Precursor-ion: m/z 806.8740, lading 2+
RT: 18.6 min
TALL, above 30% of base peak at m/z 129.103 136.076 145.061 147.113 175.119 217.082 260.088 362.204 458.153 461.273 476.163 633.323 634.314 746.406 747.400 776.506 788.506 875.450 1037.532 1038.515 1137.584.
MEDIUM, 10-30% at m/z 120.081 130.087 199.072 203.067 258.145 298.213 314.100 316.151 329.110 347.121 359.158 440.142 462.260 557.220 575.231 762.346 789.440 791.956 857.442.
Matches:
- SGDSEVYQ(deam)LGDVSQK | high
PTMs: deamidation on Q8
Calculated mass: 1611.7264 Da
Share of listed intensity explained: 68%
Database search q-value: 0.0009
From protein: Single-stranded DNA-binding protein, mitochondrial (SSBP1, Q04837)
Protein positions: 67-81
Protein's organism: Homo sapiens
Observed mass: 1611.733 Da
Residues the ladder does not order: S1-G2, G10-D11, S13-Q14
Assigned peaks:
129.10 y1-H2O
130.09 y1-NH3
136.08 Imm-Y
145.06 b2
147.11 y1
199.07 internal-SE-H2O
203.07 internal-DS
217.08 internal-SE
258.15 y2-NH3
260.09 b3
316.15 internal-SEV
329.11 b4-H2O
347.12 b4
359.16 internal-GDVS
362.20 y3
458.15 b5-H2O
461.27 y4
476.16 b5
557.22 b6-H2O
575.23 b6
633.32 y6
746.41 y7
857.44 y8-H2O
875.45 y8
1038.52 y9
1137.58 y10

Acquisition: Source species: Homo sapiens. The sample: strain: Panc-1; material: pancreatic ductal adenocarcinoma cells; treatment: pull-down with bait Flag-PAI-1; extract: anti-Flag immunoprecipitate. Digestion protease: trypsin. Which instrument and fragmentation? Q Exactive Plus and HCD.